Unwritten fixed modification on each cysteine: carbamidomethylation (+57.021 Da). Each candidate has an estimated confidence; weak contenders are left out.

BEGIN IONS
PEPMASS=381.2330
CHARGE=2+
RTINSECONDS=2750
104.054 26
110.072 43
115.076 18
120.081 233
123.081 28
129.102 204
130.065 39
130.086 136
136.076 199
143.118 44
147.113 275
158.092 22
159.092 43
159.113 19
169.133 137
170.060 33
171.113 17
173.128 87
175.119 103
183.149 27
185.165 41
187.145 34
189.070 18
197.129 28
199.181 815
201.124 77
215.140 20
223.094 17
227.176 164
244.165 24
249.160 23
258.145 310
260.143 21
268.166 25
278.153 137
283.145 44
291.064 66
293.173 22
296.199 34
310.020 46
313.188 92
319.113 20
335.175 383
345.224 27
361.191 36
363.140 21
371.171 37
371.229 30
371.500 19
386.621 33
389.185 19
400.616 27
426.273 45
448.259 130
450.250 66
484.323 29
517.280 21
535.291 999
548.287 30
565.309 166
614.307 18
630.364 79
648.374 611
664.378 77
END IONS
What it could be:
1. ILSLGMK - 99%
Modifications: none; Elemental formula: C34H64N8O9S; Calculated monoisotopic mass: 760.4517 Da; Precursor error: -0.3 ppm; Explained intensity: 69%
Fragment matches: {"immonium M": 104.054, "y1-H2O+": 129.102, "y1-NH3+": 130.086, "int LG-CO": 143.118, "y1+": 147.113, "int LG": 171.113, "int LS-CO": 173.128, "int GM": 189.070, "a2+": 199.181, "int LS": 201.124, "b2+": 227.176, "int SLG": 258.145, "y2-H2O+": 260.143, "y2+": 278.153, "b3-H2O+": 296.199, "y3+": 335.175, "int LSLG": 371.229, "int SLGM": 389.185, "y4+": 448.259, "y5-H2O+": 517.280, "y5+": 535.291, "y6-H2O+": 630.364, "y6+": 648.374}

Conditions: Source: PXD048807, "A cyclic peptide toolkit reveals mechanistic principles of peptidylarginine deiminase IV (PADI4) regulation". Species of origin: Mus musculus. Recorded for this sample: strain: E14 mouse embryonic stem cells; material: cell lysate; genotype: stable expression of human PADI4; extract: cyclic peptide pull-down. Enzyme used for proteolysis: trypsin. The instrument was Q Exactive, and the fragmentation method was HCD.